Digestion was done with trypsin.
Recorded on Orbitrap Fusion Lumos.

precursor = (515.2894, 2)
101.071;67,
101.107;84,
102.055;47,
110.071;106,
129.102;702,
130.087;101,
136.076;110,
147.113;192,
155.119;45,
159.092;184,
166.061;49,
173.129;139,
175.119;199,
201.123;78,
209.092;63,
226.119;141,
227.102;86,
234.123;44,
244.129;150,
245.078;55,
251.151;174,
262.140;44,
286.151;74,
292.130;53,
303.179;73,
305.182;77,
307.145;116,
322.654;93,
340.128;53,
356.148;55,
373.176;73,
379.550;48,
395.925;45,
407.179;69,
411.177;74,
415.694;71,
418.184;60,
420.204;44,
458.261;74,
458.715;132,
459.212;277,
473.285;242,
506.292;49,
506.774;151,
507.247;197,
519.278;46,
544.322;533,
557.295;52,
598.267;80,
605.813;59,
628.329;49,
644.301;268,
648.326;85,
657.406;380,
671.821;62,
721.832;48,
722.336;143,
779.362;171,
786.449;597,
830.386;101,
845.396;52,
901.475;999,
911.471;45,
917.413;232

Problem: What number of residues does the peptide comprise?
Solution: Its length is 9 residues.

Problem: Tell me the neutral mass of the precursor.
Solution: (m/z − 1.00728) × 2 = 1028.564 Da.

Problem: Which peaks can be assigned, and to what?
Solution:
175.119  y1
303.179  y2
473.285  y4
544.322  y5
657.406  y6
786.449  y7
901.475  y8
244.129  b2
373.176  b3
557.295  b5
628.329  b6
286.151  y2-17
226.119  b2-18
227.102  b2-17
356.148  b3-17
101.107  a1
506.774  parent-17^2
245.078  DE internal
101.071  imm Q
102.055  imm E

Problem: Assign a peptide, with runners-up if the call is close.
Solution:
* KDELAAVQR - 0.99

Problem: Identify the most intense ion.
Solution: m/z 901.475 is due to y8, that is, the last 8 residues (DELAAVQR), charge 1+.